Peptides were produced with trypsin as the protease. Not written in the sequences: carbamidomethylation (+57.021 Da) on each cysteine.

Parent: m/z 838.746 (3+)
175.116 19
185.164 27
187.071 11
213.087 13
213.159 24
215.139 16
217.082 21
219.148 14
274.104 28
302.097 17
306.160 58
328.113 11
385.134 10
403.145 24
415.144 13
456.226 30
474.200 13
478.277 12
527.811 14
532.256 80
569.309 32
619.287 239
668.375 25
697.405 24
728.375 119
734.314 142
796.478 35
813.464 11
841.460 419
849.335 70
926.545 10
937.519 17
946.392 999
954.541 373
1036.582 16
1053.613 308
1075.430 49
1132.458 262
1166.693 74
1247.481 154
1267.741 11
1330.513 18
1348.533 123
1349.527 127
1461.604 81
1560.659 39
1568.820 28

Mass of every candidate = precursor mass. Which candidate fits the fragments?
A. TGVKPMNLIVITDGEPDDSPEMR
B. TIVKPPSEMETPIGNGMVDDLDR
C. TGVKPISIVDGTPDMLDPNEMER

The answer is A. b and y ion matches: 20 for A, 2 for B and 2 for C.

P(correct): 0.99
Ions assigned: 175.116 is y1, 306.160 is y2, 532.256 is y4, 619.287 is y5, 734.314 is y6, 849.335 is y7, 946.392 is y8, 1075.430 is y9, 1132.458 is y10, 1247.481 is y11, 1348.533 is y12, 1461.604 is y13, 1560.659 is y14, 728.375 is b7, 841.460 is b8, 954.541 is b9, 1053.613 is b10, 1166.693 is b11, 1267.741 is b12, 1568.820 is b15, 1330.513 is y12-18, 937.519 is b9-17, 1036.582 is b10-17, 813.464 is a8, 926.545 is a9, 185.164 is IV-28 internal, 187.071 is GE internal, 213.087 is PD internal, 213.159 is IV internal, 215.139 is IT internal, 217.082 is TD internal, 274.104 is TDG internal, 302.097 is DGE internal, 328.113 is PDD internal, 403.145 is TDGE internal, 415.144 is PDDS internal, 456.226 is PMNL internal, 569.309 is PMNLI internal, 668.375 is PMNLIV internal, 1349.527 is y12 13C